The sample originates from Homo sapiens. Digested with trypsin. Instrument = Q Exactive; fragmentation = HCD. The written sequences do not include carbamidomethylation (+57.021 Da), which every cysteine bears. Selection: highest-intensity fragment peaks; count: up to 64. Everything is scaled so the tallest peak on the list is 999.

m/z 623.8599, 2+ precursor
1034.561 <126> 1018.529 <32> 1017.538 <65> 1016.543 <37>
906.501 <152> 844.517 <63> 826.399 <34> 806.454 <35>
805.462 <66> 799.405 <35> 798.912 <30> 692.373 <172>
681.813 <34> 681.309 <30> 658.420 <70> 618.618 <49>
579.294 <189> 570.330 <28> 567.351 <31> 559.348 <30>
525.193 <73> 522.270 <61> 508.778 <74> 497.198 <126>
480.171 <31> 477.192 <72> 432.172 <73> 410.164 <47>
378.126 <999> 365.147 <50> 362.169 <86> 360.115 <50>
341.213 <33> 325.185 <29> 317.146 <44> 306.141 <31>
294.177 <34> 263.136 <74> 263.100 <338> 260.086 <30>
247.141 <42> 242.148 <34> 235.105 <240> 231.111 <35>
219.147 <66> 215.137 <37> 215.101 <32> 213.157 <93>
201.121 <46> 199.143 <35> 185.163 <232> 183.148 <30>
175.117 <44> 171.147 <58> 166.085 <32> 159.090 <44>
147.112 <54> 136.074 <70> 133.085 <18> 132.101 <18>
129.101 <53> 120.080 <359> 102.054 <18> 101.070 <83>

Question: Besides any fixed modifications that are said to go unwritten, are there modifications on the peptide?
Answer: The answer is no.

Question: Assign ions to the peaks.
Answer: immonium Q = 101.070, immonium F = 120.080, y1-18 = 129.101, y1 = 147.112, a2 = 185.163, b2 = 213.157, y2 = 294.177, b3 = 341.213, y9-18^2+ = 508.778, y4 = 522.270, y5 = 579.294, y6 = 692.373, y7 = 805.462, y8 = 906.501, y9-18 = 1016.543, y9-17 = 1017.538, y9 = 1034.561

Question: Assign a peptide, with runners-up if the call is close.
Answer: VLQTLLGPMFK - 0.99

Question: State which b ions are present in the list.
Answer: b2 and b3.